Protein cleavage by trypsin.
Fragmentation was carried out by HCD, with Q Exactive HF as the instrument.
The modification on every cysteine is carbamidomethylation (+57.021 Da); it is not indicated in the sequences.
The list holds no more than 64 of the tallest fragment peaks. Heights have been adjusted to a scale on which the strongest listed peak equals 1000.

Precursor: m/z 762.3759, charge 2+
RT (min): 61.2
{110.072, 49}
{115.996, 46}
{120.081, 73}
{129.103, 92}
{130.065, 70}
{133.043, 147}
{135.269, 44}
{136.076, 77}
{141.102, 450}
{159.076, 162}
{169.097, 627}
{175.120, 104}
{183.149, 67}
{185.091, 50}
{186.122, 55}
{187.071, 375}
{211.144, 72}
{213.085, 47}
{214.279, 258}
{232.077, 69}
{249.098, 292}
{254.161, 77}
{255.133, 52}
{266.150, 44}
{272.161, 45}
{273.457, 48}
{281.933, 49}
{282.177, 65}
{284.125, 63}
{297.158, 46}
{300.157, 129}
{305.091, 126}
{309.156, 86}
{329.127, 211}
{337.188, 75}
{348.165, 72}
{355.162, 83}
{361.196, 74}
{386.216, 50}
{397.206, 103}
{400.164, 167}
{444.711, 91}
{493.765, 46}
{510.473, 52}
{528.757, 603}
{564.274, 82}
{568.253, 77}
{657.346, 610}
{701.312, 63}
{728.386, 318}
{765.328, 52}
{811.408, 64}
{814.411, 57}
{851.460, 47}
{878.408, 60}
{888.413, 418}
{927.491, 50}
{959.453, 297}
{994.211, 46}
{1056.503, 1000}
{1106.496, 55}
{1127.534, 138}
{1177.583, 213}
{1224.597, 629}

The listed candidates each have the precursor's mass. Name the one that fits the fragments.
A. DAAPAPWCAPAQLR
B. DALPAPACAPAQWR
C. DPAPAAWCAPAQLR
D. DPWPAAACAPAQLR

Select B (DALPAPACAPAQWR). Totals of matched b and y ions: 3 for A, 15 for B, 3 for C and 2 for D.

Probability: 99%
Annotation:
mz,ion
175.120,y1 +R
361.196,y2 +W
657.346,y5 +PAQ
728.386,y6 +A
888.413,y7 +C
444.711,y7 2+
959.453,y8 +A
1056.503,y9 +P
528.757,y9 2+
1127.534,y10 +A
564.274,y10 2+
1224.597,y11 +P
187.071,b2 +DA
300.157,b3 +L
397.206,b4 +P
159.076,a2
272.161,a3
141.102,internal-PA-CO
169.097,internal-PA
183.149,internal-LP-CO
211.144,internal-LP
232.077,internal-AC
266.150,internal-PAP
297.158,internal-PAQ
329.127,internal-PAC
337.188,internal-PAPA
400.164,internal-APAC
568.253,internal-PAPACA
133.043,immonium C(cam)